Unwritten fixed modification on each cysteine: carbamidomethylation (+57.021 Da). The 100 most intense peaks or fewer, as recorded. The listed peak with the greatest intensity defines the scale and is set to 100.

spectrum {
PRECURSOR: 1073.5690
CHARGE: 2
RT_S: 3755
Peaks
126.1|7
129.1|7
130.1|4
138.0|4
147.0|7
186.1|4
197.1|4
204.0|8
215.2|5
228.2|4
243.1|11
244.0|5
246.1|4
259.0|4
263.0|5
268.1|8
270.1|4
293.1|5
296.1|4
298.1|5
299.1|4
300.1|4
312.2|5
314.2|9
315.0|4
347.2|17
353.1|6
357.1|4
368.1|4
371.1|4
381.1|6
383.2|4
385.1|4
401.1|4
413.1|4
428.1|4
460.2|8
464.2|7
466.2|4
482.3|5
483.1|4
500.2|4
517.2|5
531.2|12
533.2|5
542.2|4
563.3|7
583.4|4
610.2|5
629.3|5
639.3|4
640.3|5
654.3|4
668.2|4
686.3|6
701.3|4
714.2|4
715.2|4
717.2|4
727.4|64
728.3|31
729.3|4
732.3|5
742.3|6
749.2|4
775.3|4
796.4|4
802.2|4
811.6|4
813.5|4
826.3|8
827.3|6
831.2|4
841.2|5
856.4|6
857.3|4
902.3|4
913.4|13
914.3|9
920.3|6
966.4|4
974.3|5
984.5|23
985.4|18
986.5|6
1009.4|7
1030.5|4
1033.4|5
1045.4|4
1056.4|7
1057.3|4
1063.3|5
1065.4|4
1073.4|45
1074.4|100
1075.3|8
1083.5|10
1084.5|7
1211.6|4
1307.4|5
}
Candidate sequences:
1. IEASTGSSSDQVASVPVAITVK	99%
Chemical formula: C91H156N24O35
Calculated mass: 2145.1165 Da
Error: +3.2 ppm
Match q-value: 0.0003
Neutral mass: 2145.123 Da
Labelled peaks: 129.1 = y1-H2O, 147.0 = y1, 215.2 = a2, 243.1 = b2, 246.1 = y2, 296.1 = b3-H2O, 314.2 = b3, 347.2 = y3, 401.1 = b4, 460.2 = y4, 531.2 = y5, 715.2 = b8-H2O, 727.4 = y7, 728.3 = y7 isotope, 802.2 = b9-H2O, 826.3 = y8, 913.4 = y9, 914.3 = y9 isotope, 966.4 = y10-H2O, 984.5 = y10, 1045.4 = b11-H2O, 1063.3 = b11, 1083.5 = y11, 1084.5 = y11 isotope, 1211.6 = y12

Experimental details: Source organism: Exaiptasia diaphana. Conditions of this sample: material: host tissue fraction (symbionts removed). Protease for the digest: trypsin. Run on Orbitrap Fusion Lumos, fragmented with HCD. Expect fragment mass errors of up to 0.5 m/z.